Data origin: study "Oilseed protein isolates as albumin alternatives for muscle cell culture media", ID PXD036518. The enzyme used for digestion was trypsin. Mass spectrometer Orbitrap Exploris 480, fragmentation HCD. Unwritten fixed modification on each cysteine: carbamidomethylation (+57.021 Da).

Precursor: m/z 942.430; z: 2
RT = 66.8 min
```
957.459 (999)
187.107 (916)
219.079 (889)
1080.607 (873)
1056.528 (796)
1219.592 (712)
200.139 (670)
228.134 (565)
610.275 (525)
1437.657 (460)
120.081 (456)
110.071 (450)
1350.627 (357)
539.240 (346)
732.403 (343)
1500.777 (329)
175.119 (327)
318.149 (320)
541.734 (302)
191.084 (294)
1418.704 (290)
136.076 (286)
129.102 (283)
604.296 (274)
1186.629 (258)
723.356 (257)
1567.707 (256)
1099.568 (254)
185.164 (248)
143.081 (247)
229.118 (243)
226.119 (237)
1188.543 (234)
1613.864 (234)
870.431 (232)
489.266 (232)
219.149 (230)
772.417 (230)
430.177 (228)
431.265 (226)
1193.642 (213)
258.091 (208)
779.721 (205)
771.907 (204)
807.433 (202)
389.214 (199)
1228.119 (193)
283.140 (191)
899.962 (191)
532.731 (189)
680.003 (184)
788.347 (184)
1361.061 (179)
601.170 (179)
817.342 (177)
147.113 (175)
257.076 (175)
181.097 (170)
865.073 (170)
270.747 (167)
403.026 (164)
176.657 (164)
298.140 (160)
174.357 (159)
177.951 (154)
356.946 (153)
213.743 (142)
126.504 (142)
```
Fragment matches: {"175.119": "y1", "539.240": "y4", "610.275": "y5", "723.356": "y6", "870.431": "y7", "957.459": "y8", "1056.528": "y9", "1219.592": "y10", "1350.627": "y11", "1437.657": "y12", "219.079": "b2", "318.149": "b3", "191.084": "a2", "120.081": "imm(F)", "136.076": "imm(Y)"}
First choice: SMVESMYVSFLAGCFR [confident, 99%]
Modified residues: only the fixed ones; Monoisotopic mass: 1882.8416 Da; Matched intensity: 35%; Bonds covered: 12 of 15; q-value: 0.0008; Neutral mass: 1882.845 Da; Stretches of unproven order: S1-M2, G13-F15